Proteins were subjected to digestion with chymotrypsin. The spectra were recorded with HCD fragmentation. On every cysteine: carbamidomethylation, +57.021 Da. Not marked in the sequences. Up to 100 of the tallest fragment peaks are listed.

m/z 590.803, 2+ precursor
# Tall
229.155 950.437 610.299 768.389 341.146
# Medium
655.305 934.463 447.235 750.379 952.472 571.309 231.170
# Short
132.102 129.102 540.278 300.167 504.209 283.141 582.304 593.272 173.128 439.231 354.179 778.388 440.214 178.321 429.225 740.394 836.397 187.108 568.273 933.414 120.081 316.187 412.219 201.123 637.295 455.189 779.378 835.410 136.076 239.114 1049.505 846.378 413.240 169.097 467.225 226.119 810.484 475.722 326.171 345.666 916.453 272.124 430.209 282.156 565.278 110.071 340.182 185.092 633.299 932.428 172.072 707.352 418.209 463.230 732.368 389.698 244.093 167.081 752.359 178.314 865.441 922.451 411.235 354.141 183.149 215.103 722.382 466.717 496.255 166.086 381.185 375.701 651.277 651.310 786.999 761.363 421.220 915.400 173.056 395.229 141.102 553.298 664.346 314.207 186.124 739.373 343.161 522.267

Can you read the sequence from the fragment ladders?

Precursor at m/z 590.803 and 2+, hence neutral mass 1179.591 Da.

y ions: C-terminus first, starting mass water plus a proton (19.018):
y1 132.102: +113.084 = L/I
y2 231.170: +99.068 = V
y 571.309: +340.139 = an unresolved gap
Subtracting the last y ion from MH+: 609.29 = an unresolved gap

b ladder (N-terminus first), start = proton (1.007):
b2 172.072: +171.065 = possibly G + N
b3 300.167: +128.095 = K
b4 447.235: +147.068 = F
b5 610.299: +163.064 = Y
b6 707.352: +97.053 = P
b7 778.388: +71.036 = A
b8 835.410: +57.022 = G
b9 950.437: +115.027 = D
b10 1049.505: +99.068 = V
Gap between the last b ion and the whole peptide (MH+, less water): 113.08 = L/I

These singly charged ions give only part of the sequence: <171.065>KFYPAGDVL. Mass does not tell L from I, so L stands for either.

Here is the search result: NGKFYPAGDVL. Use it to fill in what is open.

NG accounts for the 171.065 gap (calc. 171.064).
Total: 1179.592 Da calculated, 1179.591 Da from the precursor.

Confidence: confident
Ions assigned: y1 (132.10) | y2 (231.17) | y6 (571.31) | b2 (172.07) | b3 (300.17) | b4 (447.24) | b5 (610.30) | b6 (707.35) | b6²⁺ (354.18) | b7 (778.39) | b7²⁺ (389.70) | b8 (835.41) | b8²⁺ (418.21) | b9 (950.44) | b9²⁺ (475.72) | b10 (1049.51) | y6-H2O (553.30) | b3-H2O (282.16) | b3-NH3 (283.14) | b4-H2O (429.23) | b4-NH3 (430.21) | b5-NH3 (593.27) | b6-NH3²⁺ (345.67) | b7-NH3 (761.36) | b7-NH3²⁺ (381.19) | b9-H2O (932.43) | b9-NH3 (933.41) | b9-H2O²⁺ (466.72) | a5 (582.30) | int PAG (226.12) | int AGD (244.09) | int GDV (272.12) | int PAGD (341.15) | int AGDV (343.16) | int KFY (439.23) | int PAGDV (440.21) | int GKFY (496.26) | immonium F (120.08) | immonium Y (136.08)